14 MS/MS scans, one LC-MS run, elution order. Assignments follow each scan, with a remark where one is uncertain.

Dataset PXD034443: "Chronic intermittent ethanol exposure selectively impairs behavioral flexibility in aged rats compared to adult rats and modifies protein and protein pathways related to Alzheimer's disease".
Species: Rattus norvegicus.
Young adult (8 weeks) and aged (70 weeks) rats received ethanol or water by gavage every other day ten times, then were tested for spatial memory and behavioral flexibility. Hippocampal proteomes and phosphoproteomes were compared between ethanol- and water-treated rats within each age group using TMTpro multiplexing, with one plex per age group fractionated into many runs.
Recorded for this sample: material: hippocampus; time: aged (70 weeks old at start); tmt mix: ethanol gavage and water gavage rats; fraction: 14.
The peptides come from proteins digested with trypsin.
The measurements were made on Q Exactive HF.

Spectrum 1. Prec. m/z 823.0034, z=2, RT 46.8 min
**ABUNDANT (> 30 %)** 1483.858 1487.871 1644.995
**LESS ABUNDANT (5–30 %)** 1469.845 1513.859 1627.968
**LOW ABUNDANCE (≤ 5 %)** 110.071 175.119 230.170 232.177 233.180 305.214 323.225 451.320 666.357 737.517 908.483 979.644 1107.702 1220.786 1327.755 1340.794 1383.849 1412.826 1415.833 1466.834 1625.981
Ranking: {"[TMTpro]-K[TMTpro]LEQLYSR": "very likely"}
Elemental formula: C62[13C]14H127N15[15N]4O20; Bond coverage: 6 of 7
Peaks accounted for: y1 175.119, tag ion 305.214, y5 666.357, b1 737.517, y7 908.483, b3 979.644, b4 1107.702, b5 1220.786, b6 1383.849, precursor 1644.995

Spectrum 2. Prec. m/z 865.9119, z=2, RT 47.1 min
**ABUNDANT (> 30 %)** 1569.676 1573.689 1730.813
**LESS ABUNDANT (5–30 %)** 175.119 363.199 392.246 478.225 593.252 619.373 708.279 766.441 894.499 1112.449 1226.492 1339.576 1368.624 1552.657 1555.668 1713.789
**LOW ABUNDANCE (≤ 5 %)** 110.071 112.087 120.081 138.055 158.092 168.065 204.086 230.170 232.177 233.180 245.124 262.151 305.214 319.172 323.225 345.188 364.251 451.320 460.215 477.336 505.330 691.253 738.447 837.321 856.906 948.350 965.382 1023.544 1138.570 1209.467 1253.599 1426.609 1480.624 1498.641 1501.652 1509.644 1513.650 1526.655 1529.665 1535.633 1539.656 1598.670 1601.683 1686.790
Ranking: {"[TMTpro]-SLNFQEDDDTSR": "near certain"}
Elemental formula: C65[13C]7H112N18[15N]2O29; Bond coverage: 11 of 11
Peaks accounted for: imm. R-NH3 112.087, imm. F 120.081, y1-NH3 158.092, y1 175.119, y2-NH3 245.124, y2 262.151, tag ion 305.214, y3-H2O 345.188, y3 363.199, a1 364.251, b1 392.246, y4-H2O 460.215, a2 477.336, y4 478.225, b2 505.330, y5 593.252, b3 619.373, y6-NH3 691.253, y6 708.279, a4 738.447, b4 766.441, y7 837.321, precursor-H2O(2+) 856.906, b5 894.499, y8-NH3 948.350, y8 965.382, b6 1023.544, y9 1112.449, b7 1138.570, y10-NH3 1209.467, y10 1226.492, b8 1253.599, y11 1339.576, b9 1368.624, precursor 1730.813

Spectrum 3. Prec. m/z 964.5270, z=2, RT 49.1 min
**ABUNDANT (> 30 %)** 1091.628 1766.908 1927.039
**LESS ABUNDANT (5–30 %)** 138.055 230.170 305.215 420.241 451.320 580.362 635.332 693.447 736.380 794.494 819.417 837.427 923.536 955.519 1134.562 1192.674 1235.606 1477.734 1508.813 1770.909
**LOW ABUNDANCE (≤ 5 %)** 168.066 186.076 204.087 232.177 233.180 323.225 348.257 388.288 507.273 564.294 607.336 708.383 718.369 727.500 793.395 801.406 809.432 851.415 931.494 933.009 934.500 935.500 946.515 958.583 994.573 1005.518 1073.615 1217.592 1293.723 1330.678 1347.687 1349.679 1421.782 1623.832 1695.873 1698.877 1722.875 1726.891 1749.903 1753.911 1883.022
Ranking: {"[TMTpro]-DSGATTPAETLEK[TMTpro]": "near certain"}
Elemental formula: C70[13C]14H140N16[15N]4O30; Bond coverage: 12 of 12
Peaks accounted for: tag ion 305.215, b1 420.241, y1 451.320, b2 507.273, b3 564.294, y2 580.362, a4 607.336, b4 635.332, y3 693.447, a5 708.383, b5-H2O 718.369, b5 736.380, y4 794.494, a6 809.432, b6-H2O 819.417, b6 837.427, y5 923.536, precursor-H2O(2+) 955.519, y6 994.573, b8 1005.518, y7-H2O 1073.615, y7 1091.628, b9 1134.562, y8 1192.674, b10-H2O 1217.592, b10 1235.606, y9 1293.723, b11-H2O 1330.678, y11 1421.782, b12 1477.734, y12 1508.813

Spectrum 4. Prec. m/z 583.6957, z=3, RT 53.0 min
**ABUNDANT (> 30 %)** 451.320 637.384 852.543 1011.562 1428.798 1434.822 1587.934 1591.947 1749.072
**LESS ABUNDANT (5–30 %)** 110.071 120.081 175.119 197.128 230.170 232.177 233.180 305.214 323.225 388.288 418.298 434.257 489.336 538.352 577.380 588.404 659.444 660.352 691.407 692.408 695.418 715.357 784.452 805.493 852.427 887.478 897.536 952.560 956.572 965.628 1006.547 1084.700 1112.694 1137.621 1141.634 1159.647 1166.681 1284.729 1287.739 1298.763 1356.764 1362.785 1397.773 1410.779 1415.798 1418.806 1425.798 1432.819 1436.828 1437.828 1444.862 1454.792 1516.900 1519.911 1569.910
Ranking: {"[TMTpro]-K[TMTpro]DLFGEK[TMTpro]": "very likely"}
Elemental formula: C62[13C]21H136N12[15N]6O21; Bond coverage: 4 of 6
Peaks accounted for: imm. F 120.081, tag ion 305.214, y1 451.320, y3 637.384, y4 784.452, b2 852.543, y5 897.536, b3 965.628, a4 1084.700, b4 1112.694, b6 1298.763, precursor 1749.072

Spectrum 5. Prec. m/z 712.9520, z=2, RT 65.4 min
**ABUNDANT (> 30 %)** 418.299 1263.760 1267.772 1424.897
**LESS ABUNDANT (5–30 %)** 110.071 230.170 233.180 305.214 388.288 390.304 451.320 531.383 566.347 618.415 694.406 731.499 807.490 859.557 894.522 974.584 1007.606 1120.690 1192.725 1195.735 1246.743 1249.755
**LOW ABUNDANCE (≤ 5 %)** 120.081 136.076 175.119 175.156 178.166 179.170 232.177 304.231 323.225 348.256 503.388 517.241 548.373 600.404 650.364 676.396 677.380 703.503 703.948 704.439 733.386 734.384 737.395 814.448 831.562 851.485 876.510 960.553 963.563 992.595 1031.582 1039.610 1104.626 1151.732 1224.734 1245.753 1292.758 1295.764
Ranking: {"[TMTpro]-LISIQDK[TMTpro]": "near certain"}
Elemental formula: C52[13C]14H115N11[15N]4O18; Bond coverage: 6 of 6
Peaks accounted for: tag ion 305.214, a1 390.304, b1 418.299, y1 451.320, a2 503.388, b2 531.383, y2 566.347, b3-H2O 600.404, b3 618.415, y3-H2O 676.396, y3-NH3 677.380, y3 694.406, a4 703.503, precursor-H2O(2+) 703.948, precursor-NH3(2+) 704.439, b4 731.499, y4 807.490, a5 831.562, b5 859.557, y5-H2O 876.510, y5 894.522, b6 974.584, y6 1007.606, precursor 1424.897

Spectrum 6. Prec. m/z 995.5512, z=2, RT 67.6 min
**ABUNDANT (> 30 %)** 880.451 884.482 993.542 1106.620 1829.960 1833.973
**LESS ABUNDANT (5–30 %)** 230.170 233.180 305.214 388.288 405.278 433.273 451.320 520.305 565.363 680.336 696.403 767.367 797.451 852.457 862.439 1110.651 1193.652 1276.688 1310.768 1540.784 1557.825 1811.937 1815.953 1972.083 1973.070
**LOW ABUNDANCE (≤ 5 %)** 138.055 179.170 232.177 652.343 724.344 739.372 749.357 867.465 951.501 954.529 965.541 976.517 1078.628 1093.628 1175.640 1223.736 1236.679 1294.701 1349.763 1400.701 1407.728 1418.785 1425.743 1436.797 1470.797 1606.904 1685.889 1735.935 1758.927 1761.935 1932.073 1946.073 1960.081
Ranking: {"[TMTpro]-QSC[Carbamidomethyl]SILISTMNK[TMTpro]": "near certain"}
Elemental formula: C72[13C]14H150N18[15N]4O26S2; Bond coverage: 11 of 11
Peaks accounted for: tag ion 305.214, a1 405.278, b1 433.273, y1 451.320, b2 520.305, y2 565.363, a3 652.343, b3 680.336, y3 696.403, a4 739.372, b4-H2O 749.357, b4 767.367, y4 797.451, a5 852.457, b5-H2O 862.439, b5 880.451, y5 884.482, a6 965.541, b6-NH3 976.517, b6 993.542, a7 1078.628, y7-NH3 1093.628, b7 1106.620, y7 1110.651, b8-H2O 1175.640, b8 1193.652, y8 1223.736, b9-H2O 1276.688, b9 1294.701, y9 1310.768, b10-H2O 1407.728, b10 1425.743, y10 1470.797, y11 1557.825

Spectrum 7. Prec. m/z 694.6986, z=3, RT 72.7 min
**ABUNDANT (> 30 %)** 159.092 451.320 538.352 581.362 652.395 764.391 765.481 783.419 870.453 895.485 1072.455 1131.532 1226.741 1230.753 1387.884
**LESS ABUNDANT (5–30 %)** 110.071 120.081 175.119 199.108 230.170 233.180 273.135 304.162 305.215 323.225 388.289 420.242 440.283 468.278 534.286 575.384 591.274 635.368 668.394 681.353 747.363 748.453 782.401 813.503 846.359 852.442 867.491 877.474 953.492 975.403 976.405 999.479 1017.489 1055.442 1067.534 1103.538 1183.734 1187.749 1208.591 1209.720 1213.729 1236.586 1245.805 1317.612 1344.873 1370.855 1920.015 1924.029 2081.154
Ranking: {"[TMTpro]-YISDSM[Oxidation]NWLNSK[TMTpro]": "near certain"}
Elemental formula: C80[13C]14H146N18[15N]4O28S; Bond coverage: 11 of 11
Peaks accounted for: imm. W 159.092, tag ion 305.215, a1 440.283, y1 451.320, b1 468.278, y2 538.352, b2 581.362, y3-NH3 635.368, y3 652.395, b3 668.394, y4-NH3 748.453, y4 765.481, b4 783.419, b5-H2O 852.442, b5 870.453, b6-CH4SO 953.492, b6-H2O 999.479, b6 1017.489, b7-CH4SO 1067.534, a7 1103.538, b7 1131.532, b8 1317.612

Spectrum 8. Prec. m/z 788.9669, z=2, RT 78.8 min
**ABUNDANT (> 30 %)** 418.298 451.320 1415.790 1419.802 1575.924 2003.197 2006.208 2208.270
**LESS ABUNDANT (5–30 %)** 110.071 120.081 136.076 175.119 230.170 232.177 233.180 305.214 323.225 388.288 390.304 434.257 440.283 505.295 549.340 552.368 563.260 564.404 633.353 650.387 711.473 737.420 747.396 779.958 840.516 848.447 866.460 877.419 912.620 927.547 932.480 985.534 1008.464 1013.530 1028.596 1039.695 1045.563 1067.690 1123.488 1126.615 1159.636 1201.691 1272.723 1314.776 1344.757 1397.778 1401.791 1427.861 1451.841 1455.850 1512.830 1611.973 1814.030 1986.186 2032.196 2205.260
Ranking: {"[TMTpro]-LMTSEFLK[TMTpro]": "near certain"}
Elemental formula: C60[13C]14H123N11[15N]4O19S; Bond coverage: 7 of 7
Peaks accounted for: imm. F 120.081, tag ion 305.214, a1 390.304, b1 418.298, y1 451.320, b2 549.340, y2 564.404, b3 650.387, y3 711.473, b4 737.420, precursor-H2O(2+) 779.958, y4 840.516, b5-H2O 848.447, b5 866.460, y5 927.547, a6 985.534, b6 1013.530, y6 1028.596, b7 1126.615, y7 1159.636

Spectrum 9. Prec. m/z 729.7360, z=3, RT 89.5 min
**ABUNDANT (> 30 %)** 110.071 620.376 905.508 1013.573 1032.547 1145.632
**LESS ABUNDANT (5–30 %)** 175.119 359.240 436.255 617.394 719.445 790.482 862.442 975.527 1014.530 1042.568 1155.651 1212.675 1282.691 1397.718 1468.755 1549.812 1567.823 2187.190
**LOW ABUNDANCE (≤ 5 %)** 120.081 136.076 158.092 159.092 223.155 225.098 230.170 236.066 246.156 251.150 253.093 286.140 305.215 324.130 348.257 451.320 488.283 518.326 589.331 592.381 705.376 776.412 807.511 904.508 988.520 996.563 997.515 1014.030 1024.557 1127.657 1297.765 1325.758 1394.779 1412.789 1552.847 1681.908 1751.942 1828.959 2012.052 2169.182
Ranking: {"[TMTpro]-MAIVADHLGLSWTELAR": "near certain"}
Elemental formula: C92[13C]7H160N24[15N]2O27S; Bond coverage: 15 of 16
Peaks accounted for: imm. H 110.071, y1-NH3 158.092, imm. W 159.092, y1 175.119, HL-CO internal 223.155, DH-CO internal 225.098, y2 246.156, HL internal 251.150, DH internal 253.093, VAD internal 286.140, tag ion 305.215, ADH internal 324.130, y3 359.240, b1 436.255, y4 488.283, y5 589.331, a3 592.381, b3 620.376, b4 719.445, b5 790.482, y7 862.442, b6 905.508, y8 975.527, y9-H2O 1014.530, b7-H2O 1024.557, y9 1032.547, b7 1042.568, a8 1127.657, y10 1145.632, b8 1155.651, b9 1212.675, y11 1282.691, a10 1297.765, b10 1325.758, b11-H2O 1394.779, y12 1397.718, b11 1412.789, y13 1468.755, y14-H2O 1549.812, y14 1567.823, b13-H2O 1681.908, y16 1751.942, b14 1828.959, precursor 2187.190

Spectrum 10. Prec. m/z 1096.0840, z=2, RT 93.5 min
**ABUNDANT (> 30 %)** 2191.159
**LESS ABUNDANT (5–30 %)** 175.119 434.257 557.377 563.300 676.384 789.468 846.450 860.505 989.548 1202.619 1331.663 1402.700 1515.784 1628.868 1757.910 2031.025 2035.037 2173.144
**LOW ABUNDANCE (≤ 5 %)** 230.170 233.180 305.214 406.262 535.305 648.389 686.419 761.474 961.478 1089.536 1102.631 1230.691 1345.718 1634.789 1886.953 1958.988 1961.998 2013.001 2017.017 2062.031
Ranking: {"[TMTpro]-EELIAELQDC[Carbamidomethyl]EGLIVR": "near certain"}
Elemental formula: C88[13C]7H160N22[15N]2O32S; Bond coverage: 12 of 15
Peaks accounted for: y1 175.119, tag ion 305.214, a1 406.262, b1 434.257, a2 535.305, y5 557.377, b2 563.300, a3 648.389, b3 676.384, y6 686.419, a4 761.474, b4 789.468, y7 846.450, b5 860.505, y8 961.478, b6 989.548, y9 1089.536, b7 1102.631, y10 1202.619, b8 1230.691, y11 1331.663, b9 1345.718, y12 1402.700, y13 1515.784, y14 1628.868, b11 1634.789, y15 1757.910, precursor 2191.159

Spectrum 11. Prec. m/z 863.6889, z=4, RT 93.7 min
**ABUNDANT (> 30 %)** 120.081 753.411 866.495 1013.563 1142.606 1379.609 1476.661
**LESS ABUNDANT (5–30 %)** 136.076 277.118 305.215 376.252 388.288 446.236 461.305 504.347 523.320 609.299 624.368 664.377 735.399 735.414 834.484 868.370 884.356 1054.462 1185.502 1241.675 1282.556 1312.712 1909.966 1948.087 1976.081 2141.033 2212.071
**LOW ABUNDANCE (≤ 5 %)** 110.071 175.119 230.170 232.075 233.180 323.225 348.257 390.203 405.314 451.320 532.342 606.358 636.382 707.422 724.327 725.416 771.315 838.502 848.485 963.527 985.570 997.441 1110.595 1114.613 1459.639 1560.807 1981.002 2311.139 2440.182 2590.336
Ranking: {"[TMTpro]-AFTELFEVAC[Carbamidomethyl]AK[TMTpro]PPPMGLC[Carbamidomethyl]DYPSSR": "near certain"}
Elemental formula: C142[13C]14H241N33[15N]4O44S3; Bond coverage: 20 of 24
Peaks accounted for: imm. F 120.081, imm. Y 136.076, y1 175.119, AC[Carbamidomethyl] internal 232.075, FE internal 277.118, tag ion 305.215, a1 348.257, b1 376.252, ELF internal 390.203, y4 446.236, AK[TMTpro] internal 504.347, b2 523.320, b3-H2O 606.358, y5 609.299, b3 624.368, C[Carbamidomethyl]AK[TMTpro] internal 664.377, y6 724.327, a4 725.416, b4-H2O 735.399, AC[Carbamidomethyl]AK[TMTpro] internal 735.414, b4 753.411, a5 838.502, b5-H2O 848.485, b5 866.495, y7 884.356, a6 985.570, y8 997.441, b6 1013.563, y9 1054.462, a7 1114.613, b7 1142.606, y10 1185.502, b8 1241.675, y11 1282.556, b9 1312.712, y12 1379.609, y13-NH3 1459.639, y13 1476.661, a12 1948.087, b12 1976.081

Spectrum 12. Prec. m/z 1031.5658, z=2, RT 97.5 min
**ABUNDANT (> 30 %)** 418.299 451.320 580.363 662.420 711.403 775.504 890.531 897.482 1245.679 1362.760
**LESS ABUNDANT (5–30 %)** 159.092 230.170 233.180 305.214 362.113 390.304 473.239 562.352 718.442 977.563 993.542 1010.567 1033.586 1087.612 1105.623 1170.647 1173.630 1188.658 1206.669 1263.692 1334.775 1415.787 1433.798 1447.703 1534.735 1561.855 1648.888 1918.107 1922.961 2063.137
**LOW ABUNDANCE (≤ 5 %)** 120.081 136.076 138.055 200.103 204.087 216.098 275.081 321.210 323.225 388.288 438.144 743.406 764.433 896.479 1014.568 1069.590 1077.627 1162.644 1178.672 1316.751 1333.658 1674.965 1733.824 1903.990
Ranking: {"[TMTpro]-MVIDMVLATDMSK[TMTpro]": "toss-up"}
Peaks accounted for: tag ion 305.214, y1 451.320, b6 993.542, y7 1069.590

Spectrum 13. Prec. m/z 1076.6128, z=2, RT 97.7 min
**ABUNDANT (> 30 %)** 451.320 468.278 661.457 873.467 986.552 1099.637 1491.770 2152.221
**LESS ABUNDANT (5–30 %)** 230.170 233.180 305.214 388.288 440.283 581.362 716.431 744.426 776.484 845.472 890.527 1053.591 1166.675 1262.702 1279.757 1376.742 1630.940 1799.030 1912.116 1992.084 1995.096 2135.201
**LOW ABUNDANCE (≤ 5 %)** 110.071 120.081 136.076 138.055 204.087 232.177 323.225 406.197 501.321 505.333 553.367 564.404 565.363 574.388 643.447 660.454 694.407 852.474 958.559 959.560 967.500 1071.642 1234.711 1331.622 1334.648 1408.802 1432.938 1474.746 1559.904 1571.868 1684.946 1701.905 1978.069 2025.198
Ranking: {"[TMTpro]-YLYELLYNDPIK[TMTpro]": "near certain"}
Elemental formula: C91[13C]14H160N16[15N]4O27; Bond coverage: 11 of 11
Peaks accounted for: imm. Y 136.076, tag ion 305.214, LYE internal 406.197, a1 440.283, y1 451.320, b1 468.278, a2 553.367, y2 564.404, b2 581.362, y3-H2O 643.447, y3 661.457, a3 716.431, b3 744.426, y4 776.484, a4 845.472, b4 873.467, y5 890.527, a5 958.559, a5 M+1 959.560, b5 986.552, y6 1053.591, a6 1071.642, b6 1099.637, y7 1166.675, a7 1234.711, b7 1262.702, y8 1279.757, b8 1376.742, y9 1408.802, b9-NH3 1474.746, b9 1491.770, y10 1571.868, y11 1684.946, b11 1701.905, precursor 2152.221

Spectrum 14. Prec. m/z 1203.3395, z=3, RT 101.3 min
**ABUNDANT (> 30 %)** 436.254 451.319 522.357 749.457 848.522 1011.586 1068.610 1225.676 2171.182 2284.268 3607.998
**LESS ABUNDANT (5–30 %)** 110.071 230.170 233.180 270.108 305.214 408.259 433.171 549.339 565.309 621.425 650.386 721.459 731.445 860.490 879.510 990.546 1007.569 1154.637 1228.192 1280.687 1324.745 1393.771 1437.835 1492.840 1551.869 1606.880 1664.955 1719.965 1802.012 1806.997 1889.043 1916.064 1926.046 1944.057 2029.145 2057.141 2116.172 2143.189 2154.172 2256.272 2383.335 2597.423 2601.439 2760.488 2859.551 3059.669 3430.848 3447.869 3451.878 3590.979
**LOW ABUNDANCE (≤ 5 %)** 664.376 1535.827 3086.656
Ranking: {"[TMTpro]-MITVVYGPDLVNISHLNLVAFQEEVAK[TMTpro]": "near certain"}
Elemental formula: C153[13C]14H269N35[15N]4O46S; Bond coverage: 24 of 26
Peaks accounted for: imm. H 110.071, GPD internal 270.108, tag ion 305.214, a1 408.259, YGPD internal 433.171, b1 436.254, y1 451.319, y2 522.357, b2 549.339, y3 621.425, b3 650.386, a4 721.459, b4-H2O 731.445, b4 749.457, b5 848.522, y5 879.510, y6-NH3 990.546, y6 1007.569, b6 1011.586, b7 1068.610, y7 1154.637, y8 1225.676, b9 1280.687, y9 1324.745, b10 1393.771, y10 1437.835, b11 1492.840, y11 1551.869, b12 1606.880, y12 1664.955, b13 1719.965, y13 1802.012, b14 1806.997, y14 1889.043, a15 1916.064, b15-H2O 1926.046, b15 1944.057, a16 2029.145, b16 2057.141, y16 2116.172, a17 2143.189, b17-NH3 2154.172, b17 2171.182, a18 2256.272, b18 2284.268, b19 2383.335, y21 2597.423, b21 2601.439, y22 2760.488, y23 2859.551, y25 3059.669, b25 3086.656, precursor 3607.998